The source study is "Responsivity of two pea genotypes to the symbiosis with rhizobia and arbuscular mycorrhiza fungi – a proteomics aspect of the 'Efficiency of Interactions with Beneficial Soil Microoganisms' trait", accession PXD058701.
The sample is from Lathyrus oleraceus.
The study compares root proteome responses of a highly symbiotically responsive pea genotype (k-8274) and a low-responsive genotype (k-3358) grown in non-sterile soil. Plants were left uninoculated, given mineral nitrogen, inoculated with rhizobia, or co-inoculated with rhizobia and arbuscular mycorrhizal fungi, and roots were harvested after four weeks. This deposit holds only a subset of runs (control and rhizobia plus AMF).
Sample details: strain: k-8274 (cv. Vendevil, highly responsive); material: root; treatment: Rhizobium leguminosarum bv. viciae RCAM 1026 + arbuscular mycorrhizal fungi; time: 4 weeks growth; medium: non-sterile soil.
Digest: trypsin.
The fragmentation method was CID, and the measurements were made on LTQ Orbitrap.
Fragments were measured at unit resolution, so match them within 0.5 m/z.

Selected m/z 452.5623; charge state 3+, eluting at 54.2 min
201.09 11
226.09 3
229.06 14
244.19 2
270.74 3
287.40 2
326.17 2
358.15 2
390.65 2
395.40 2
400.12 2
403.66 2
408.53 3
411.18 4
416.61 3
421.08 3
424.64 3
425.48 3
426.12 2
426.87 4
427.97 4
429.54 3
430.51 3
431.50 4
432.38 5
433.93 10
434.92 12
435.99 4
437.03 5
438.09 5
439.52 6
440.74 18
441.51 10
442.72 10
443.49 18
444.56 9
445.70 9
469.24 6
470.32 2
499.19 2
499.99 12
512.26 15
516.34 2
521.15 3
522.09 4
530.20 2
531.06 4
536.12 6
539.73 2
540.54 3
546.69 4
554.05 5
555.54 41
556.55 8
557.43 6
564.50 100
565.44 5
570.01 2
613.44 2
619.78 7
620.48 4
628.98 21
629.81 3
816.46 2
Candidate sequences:
* VEEAEEEAPKPK: 99%
Modifications: none
Molecular formula: C58H94N14O23
Mass error: +2.5 ppm
Bonds covered: 6 of 11
Precursor neutral mass: 1354.665 Da
Residues the ladder does not order: A4-E7, P9-K10, P11-K12
Ions assigned: 201.09 -> a2; 229.06 -> b2; 244.19 -> y2; 358.15 -> b3; 469.24 -> y4; 470.32 -> y4 iso1; 499.99 -> y9^2; 555.54 -> y10-18^2; 564.50 -> y10^2; 628.98 -> y11^2; 816.46 -> b7